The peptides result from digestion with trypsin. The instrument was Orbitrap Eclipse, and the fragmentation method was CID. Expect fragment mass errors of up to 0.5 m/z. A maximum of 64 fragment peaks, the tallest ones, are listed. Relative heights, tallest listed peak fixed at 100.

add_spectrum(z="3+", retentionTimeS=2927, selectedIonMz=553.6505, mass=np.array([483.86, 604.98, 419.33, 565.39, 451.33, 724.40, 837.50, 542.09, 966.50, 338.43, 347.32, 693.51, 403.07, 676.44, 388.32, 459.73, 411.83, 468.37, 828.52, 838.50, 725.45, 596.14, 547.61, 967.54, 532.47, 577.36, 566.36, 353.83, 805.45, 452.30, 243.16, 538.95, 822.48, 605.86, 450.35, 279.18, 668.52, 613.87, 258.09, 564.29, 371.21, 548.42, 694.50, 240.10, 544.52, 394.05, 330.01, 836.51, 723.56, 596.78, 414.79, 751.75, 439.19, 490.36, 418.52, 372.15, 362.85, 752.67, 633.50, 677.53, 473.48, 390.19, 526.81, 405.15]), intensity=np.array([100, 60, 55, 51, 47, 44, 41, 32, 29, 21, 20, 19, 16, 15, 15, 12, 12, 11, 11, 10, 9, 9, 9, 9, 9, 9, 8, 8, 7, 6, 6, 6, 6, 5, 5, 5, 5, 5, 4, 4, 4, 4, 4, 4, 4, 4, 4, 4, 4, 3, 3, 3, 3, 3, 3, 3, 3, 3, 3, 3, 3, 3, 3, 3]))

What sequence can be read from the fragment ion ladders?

The precursor ion at m/z 553.6505 carries charge 3+, so its neutral mass is 1657.930 Da.

With water plus a proton (19.018) as the starting point, the y ladder from the C-terminus reads:
y1 451.33: +432.31 = K(+304.21)
y2 565.39: +114.06 = N
y3 693.51: +128.12 = Q
y4 822.48: +128.97 = E
Taking the last y ion from MH+ leaves 836.46 = a gap that this step does not resolve

b ladder, read from the N-terminal end, beginning with a proton (1.007):
b2 490.36: +489.35 = possibly A + N, or G + Q, after taking off the terminal +304.21
b3 577.36: +87.00 = S
b4 724.40: +147.04 = F
b5 837.50: +113.10 = L/I
b6 966.50: +129.00 = E
Delta mass, final b ion to full peptide (MH+ minus water): 674.43 = a gap that this step does not resolve

These singly charged ions give only part of the sequence: <489.35>SFLEQNK(tmtpro). L = Leu or Ile.

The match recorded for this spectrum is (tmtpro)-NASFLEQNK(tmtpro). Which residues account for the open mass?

(tmtpro)-NA accounts for the 489.35 gap (calc. 489.287).
The peptide's calculated mass is 1657.928 Da.

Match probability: 99%
Marked peaks:
mz,ion
451.33,y1
565.39,y2
693.51,y3
347.32,y3^2+
822.48,y4
411.83,y4^2+
468.37,y5^2+
542.09,y6^2+
490.36,b2
577.36,b3
724.40,b4
362.85,b4^2+
837.50,b5
966.50,b6
483.86,b6^2+
604.98,b8^2+
676.44,y3-NH3
805.45,y4-NH3
419.33,b5^2+ or b1
452.30,y1 isotope
566.36,y2 isotope
677.53,y3-NH3 isotope
694.50,y3 isotope
725.45,b4 isotope
838.50,b5 isotope
967.54,b6 isotope